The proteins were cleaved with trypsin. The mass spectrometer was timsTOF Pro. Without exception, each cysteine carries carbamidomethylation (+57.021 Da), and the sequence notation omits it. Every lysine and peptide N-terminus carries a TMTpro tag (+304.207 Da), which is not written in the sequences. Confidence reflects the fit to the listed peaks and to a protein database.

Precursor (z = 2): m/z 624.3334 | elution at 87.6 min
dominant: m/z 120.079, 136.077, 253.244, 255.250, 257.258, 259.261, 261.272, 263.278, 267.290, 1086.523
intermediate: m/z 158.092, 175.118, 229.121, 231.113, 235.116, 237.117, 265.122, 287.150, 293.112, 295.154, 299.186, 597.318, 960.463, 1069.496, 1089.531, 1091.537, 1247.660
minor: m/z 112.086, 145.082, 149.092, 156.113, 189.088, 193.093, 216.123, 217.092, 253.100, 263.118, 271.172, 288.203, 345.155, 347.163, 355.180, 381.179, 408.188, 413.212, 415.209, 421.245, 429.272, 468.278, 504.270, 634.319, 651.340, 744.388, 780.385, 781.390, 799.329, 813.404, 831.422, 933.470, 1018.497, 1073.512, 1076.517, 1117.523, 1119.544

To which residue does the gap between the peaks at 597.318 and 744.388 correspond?
Taking the difference yields 147.070, in agreement with phenylalanine (F), residue mass 147.068.

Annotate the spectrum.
{"y1 +R": 175.118, "y2 +I": 288.203, "y4 +SE": 504.270, "y5 +F": 651.340, "y6 +E": 780.385, "b1 +Y": 468.278, "b2 +E": 597.318, "b3 +F": 744.388, "b4 +S": 831.422, "b5 +E": 960.463, "y1-NH3": 158.092, "y2-NH3": 271.172, "y5-NH3": 634.319, "b4-H2O": 813.404, "prec": 1247.660, "Imm-R-NH3": 112.086, "Imm-F": 120.079, "Imm-Y": 136.077}

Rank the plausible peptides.
YEFSEIR
Est. probability: 0.99
Also possible: -

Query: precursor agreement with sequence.
The theoretical value, m/z 624.3332, yields a relative error of +0.3 ppm.

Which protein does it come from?
Protein disulfide isomerase CRELD2 (CRELD2, Q60438), residues 67 to 73; number of other genes with the same peptide: 3.

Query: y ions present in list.
y1, y2, y4, y5 and y6.

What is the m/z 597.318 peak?
The m/z 597.318 peak is b2, meaning the first 2 residues (YE), charge 1+.